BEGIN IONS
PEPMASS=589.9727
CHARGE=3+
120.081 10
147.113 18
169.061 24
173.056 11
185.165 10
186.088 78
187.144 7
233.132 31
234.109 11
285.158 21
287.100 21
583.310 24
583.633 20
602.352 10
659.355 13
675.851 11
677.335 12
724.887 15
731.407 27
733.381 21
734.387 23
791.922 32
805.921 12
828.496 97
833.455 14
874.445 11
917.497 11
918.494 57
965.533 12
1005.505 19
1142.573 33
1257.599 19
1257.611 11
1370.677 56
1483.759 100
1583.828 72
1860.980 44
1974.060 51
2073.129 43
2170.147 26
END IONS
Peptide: GQVILDHSNAMLDNIK
Confidence: 0.99
Chemical formula: C75H126N22O25S
Calculated mass: 1766.8985 Da
Error: -1.3 ppm
Share of listed intensity explained: 39%
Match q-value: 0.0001
From protein: Oxysterol-binding protein (LOC113505356, A0A7E5WUH5)
Organism: Trichoplusia ni
Observed mass: 1766.896 Da
Order taken from the database: G1-Q2, S8-A10, L12-I15
What each peak is: y1 147.113 | b2-NH3 169.061 | b2 186.088 | b3 285.158 | y5 602.352 | y12-NH3++ 677.335 | y6 733.381 | y14++ 791.922 | y9 1005.505 | y10 1142.573 | y11 1257.599 | y12 1370.677 | y13 1483.759

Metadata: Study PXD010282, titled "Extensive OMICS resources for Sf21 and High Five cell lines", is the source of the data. The study's record names Spodoptera frugiperda and Trichoplusia ni. Sample conditions: strain: High Five; material: cells; extract: tryptic peptides, high pH reversed-phase prefractionated; method: MaxQuant Andromeda peak list, HCD FTMS. enzyme=trypsin. Peaks come from MaxQuant's processed lists, in which most multiply charged fragments are given as 1+.